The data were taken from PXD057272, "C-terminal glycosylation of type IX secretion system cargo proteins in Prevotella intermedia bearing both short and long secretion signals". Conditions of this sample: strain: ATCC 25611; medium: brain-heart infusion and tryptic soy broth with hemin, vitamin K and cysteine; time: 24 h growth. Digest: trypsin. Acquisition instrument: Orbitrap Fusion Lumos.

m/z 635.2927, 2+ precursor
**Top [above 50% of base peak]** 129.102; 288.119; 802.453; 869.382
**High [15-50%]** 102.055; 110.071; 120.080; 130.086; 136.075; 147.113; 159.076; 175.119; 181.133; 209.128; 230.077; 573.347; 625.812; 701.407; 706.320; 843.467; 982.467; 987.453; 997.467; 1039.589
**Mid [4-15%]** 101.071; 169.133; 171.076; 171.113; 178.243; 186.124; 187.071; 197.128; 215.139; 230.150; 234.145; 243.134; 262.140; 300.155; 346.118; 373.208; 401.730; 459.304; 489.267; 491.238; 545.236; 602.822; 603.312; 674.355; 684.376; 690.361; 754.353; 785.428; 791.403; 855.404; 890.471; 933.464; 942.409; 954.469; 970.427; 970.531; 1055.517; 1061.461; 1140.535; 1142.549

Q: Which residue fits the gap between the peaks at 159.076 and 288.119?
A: gap=129.043; residue=glutamate (E); residue mass=129.043

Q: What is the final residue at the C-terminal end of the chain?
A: Lysine, K.

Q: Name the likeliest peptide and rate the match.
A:
  TGEIYGC(cam)QVDK 99%

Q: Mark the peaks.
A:
y1: 147.113
y2: 262.140
y4: 489.267
y6: 706.320
y7: 869.382
y8: 982.467
b2: 159.076
b3: 288.119
y1-H2O: 129.102
y1-NH3: 130.086
internal-GEI: 300.155
internal-GC(cam)Q: 346.118
imm Q: 101.071
imm E: 102.055
imm Y: 136.075